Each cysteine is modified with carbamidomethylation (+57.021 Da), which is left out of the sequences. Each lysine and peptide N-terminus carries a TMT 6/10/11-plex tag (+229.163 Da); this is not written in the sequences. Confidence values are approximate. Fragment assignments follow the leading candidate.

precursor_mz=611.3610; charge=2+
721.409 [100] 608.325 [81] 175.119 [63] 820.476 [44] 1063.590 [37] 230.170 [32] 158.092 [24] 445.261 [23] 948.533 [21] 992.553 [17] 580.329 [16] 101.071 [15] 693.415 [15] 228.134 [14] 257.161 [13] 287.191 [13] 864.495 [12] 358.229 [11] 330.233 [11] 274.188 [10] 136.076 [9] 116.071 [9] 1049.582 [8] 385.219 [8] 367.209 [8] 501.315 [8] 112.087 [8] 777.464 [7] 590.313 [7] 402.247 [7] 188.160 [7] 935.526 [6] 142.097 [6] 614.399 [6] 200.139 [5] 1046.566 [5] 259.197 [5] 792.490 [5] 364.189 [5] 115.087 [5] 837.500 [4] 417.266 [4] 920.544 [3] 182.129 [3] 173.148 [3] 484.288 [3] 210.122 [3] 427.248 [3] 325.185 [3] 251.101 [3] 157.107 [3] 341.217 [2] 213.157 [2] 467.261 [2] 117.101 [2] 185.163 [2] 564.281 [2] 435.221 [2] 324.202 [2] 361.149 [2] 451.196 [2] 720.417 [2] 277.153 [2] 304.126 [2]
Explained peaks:
  101.071 imm(Q)
  112.087 imm(R-NH3)
  136.076 imm(Y)
  157.107 y1-H2O
  158.092 y1-NH3
  175.119 y1
  200.139 internal VQ-CO
  228.134 internal VQ
  230.170 tag ion
  251.101 internal SY
  257.161 y2-NH3
  259.197 a1
  274.188 y2
  277.153 internal YL
  287.191 b1
  330.233 a2
  341.217 internal LVQ
  358.229 b2
  364.189 internal SYL
  385.219 y3-NH3
  402.247 y3
  417.266 a3
  427.248 b3-H2O
  435.221 internal ASYL
  445.261 b3
  484.288 y4-NH3
  501.315 y4
  580.329 a4
  590.313 b4-H2O
  608.325 b4
  614.399 y5
  693.415 a5
  721.409 b5
  777.464 y6
  820.476 b6
  864.495 y7
  920.544 a7
  935.526 y8
  948.533 b7
Best hit: GASYLVQVR, 0.99
Elemental formula: C52[13C]4H93N14[15N]O15 | Error: -0.5 ppm | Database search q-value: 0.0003 | Protein match: Ephrin type-B receptor 4 (EPHB4, P54760)

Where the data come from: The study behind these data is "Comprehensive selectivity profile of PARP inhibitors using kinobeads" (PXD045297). Organism: Homo sapiens. Enzymatic digestion was performed using trypsin.